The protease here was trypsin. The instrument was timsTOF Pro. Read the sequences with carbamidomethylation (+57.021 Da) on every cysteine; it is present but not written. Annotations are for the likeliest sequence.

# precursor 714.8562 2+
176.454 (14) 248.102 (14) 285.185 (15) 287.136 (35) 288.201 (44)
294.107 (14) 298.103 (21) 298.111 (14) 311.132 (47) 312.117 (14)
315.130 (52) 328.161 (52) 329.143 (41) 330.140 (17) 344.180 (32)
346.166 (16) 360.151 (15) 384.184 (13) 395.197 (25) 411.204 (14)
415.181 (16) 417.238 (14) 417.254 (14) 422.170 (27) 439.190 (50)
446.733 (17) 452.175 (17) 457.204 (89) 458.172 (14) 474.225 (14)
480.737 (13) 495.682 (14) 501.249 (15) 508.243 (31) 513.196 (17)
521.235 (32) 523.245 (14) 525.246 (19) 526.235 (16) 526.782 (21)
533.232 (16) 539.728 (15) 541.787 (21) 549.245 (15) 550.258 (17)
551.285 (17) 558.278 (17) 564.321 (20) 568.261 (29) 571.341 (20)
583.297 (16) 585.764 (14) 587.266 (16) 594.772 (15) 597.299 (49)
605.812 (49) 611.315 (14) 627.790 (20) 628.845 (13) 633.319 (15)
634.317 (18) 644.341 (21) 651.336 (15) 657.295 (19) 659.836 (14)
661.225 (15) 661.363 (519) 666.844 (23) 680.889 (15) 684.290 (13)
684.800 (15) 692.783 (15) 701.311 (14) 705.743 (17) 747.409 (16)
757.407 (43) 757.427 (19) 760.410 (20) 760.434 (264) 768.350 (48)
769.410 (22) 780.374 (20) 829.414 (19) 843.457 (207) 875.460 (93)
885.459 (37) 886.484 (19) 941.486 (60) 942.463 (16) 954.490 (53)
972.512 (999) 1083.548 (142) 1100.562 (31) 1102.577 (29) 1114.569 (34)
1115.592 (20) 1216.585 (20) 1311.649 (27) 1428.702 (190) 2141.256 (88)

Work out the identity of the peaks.
  288.201 y2
  311.132 b3-H2O
  312.117 b3-NH3
  328.161 int(AQQ)
  329.143 b3
  417.238 y3
  439.190 b4-H2O
  457.204 b4
  541.787 y9-H2O++
  564.321 y4
  605.812 y10-H2O++
  644.341 y5-NH3
  661.363 y5
  760.434 y6
  768.350 b7
  875.460 y7
  954.490 y8-H2O
  972.512 y8
  1083.548 y9-NH3
  1100.562 y9
  1428.702 precursor

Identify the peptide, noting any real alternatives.
1) EAQQPDVPFELR | 99%